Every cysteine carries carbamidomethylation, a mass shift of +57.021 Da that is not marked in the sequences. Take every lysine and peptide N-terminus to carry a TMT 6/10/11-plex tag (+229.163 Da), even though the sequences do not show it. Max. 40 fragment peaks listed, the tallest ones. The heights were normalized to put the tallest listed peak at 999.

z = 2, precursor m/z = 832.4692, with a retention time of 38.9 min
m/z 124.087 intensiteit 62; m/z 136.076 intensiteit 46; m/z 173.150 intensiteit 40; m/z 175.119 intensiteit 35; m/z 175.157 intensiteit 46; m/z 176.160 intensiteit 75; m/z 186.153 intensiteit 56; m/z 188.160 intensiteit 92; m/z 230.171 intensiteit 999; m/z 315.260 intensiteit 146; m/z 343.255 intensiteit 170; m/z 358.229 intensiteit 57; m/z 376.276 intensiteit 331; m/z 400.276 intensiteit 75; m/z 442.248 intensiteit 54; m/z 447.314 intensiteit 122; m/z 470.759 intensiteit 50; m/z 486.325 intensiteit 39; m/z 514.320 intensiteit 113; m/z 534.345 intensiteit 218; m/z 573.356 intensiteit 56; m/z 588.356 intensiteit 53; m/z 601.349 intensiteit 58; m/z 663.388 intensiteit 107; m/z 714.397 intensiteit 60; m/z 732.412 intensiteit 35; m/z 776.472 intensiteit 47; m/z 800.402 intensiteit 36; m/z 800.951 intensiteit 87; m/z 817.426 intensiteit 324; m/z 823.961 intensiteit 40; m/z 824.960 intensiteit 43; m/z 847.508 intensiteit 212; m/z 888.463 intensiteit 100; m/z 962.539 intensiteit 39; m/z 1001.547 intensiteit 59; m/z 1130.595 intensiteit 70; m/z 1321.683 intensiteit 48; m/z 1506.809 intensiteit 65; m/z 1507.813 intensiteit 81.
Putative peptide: LGNSTDALESAK (prob. 99%)
Modifications: only the fixed ones
Explained intensity: 77%
Bonds covered: 11 of 11
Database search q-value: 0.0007
Observed mass: 1662.924 Da
Stretches of unproven order: none
Ions assigned: whole tag at 230.171, a1 at 315.260, b1 at 343.255, y1 at 376.276, b2 at 400.276, y2 at 447.314, a3 at 486.325, b3 at 514.320, y3 at 534.345, a4 at 573.356, b4 at 601.349, y4 at 663.388, y5 at 776.472, b6-17 at 800.402, b6 at 817.426, parent-17^2+ at 823.961, y6 at 847.508, b7 at 888.463, y7 at 962.539, b8 at 1001.547, b9 at 1130.595, y11 at 1321.683

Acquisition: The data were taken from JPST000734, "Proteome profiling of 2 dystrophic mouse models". Taxonomy: Mus musculus. Sample details: strain: C57BL/6 background; material: tibialis anterior muscle; health: mixed: healthy and Duchenne muscular dystrophy models; multiplexed genotypes: wild type, mdx, mdx52 (3 mice each); fraction: IEF fraction 40. The peptides result from digestion with trypsin. Measured on Q Exactive (HCD).